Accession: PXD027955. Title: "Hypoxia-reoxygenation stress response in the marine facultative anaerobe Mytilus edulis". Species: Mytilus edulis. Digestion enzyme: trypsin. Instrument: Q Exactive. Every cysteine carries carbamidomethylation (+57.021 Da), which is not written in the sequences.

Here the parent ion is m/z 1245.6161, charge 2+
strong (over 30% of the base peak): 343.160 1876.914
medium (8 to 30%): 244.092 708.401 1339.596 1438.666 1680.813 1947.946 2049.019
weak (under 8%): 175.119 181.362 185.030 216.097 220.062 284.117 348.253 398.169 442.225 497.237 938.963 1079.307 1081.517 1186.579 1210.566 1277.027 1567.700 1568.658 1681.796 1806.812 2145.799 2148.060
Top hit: NEVVTAPVLEVEEEEDLYKER
Posterior probability: 0.99
Chemical formula: C108H172N26O41
Precursor mass error: +0.1 ppm
Explained intensity: 82%
Bonds covered: 13 of 20
Measured neutral mass: 2489.218 Da
Order not fixed by the main ion series: N1-E2, P7-V8, E14-D16, L17-E20
Identified fragments: 1876.914 [y15+]; 343.160 [b3+]; 2049.019 [y17+]; 244.092 [b2+]; 1947.946 [y16+]; 708.401 [y5+]; 1680.813 [y13+]; 1438.666 [y11+]; 1339.596 [y10+]; 1567.700 [y12+]; 1081.517 [y8+]; 938.963 [y15++]; 1210.566 [y9+]; 216.097 [a2+]; 2148.060 [y18+]; 442.225 [b4+]; 175.119 [y1+]